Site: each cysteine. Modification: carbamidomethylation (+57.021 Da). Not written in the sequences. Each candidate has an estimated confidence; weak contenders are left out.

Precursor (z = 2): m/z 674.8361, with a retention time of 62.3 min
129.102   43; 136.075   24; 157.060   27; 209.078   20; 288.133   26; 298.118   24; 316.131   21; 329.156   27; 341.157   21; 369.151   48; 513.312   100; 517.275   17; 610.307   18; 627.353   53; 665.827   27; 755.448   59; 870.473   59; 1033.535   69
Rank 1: EWYDKNPGAIR
Match confidence: very strong
Formula: C61H89N17O18
Error: +0.4 ppm
Share of listed intensity explained: 73%
Cleavages seen: 6 of 10
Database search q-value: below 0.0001
Taxon: Chlamydomonas reinhardtii
Neutral mass: 1347.658 Da
Interpreted peaks: Y immonium (136.075); a2 (288.133); b2-H2O (298.118); b2 (316.131); y5 (513.312); y9^2 (517.275); y10^2 (610.307); y6 (627.353); precursor-H2O^2 (665.827); y7 (755.448); y8 (870.473); y9 (1033.535)

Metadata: Source species: Chlamydomonas reinhardtii. Experimental condition: material: soluble secretome of mating gametes; extract: SDS-PAGE gel slice, tryptic digest. Protein cleavage by trypsin. The instrument used was Orbitrap Fusion.